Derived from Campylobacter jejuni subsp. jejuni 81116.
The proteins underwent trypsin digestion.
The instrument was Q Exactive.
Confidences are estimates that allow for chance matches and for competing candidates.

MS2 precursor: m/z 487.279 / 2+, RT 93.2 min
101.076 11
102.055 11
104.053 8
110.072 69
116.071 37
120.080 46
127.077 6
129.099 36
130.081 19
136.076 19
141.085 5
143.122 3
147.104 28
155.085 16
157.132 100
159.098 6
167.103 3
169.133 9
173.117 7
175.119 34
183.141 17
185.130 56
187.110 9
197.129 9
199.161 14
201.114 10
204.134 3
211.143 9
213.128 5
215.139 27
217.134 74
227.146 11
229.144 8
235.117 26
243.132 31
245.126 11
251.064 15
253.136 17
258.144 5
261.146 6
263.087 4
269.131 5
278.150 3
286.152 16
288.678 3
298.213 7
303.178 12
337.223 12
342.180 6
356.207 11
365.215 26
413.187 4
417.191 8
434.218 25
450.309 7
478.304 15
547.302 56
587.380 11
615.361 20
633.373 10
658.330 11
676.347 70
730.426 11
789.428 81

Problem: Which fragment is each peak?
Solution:
102.06	imm. E
104.05	imm. M
157.13	a(2)
175.12	y(1)
185.13	b(2)
286.15	y(2)-NH3
298.21	b(3)
303.18	y(2)
417.19	y(3)-NH3
434.22	y(3)
547.30	y(4)
658.33	y(5)-H2O
676.35	y(5)
789.43	y(6)

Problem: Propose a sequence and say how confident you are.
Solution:
1) ALLELMQR [99%]

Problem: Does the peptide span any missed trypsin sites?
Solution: It has none.

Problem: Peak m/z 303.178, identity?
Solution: At m/z 303.178: y(2), corresponding to the last 2 residues (QR), charge 1+.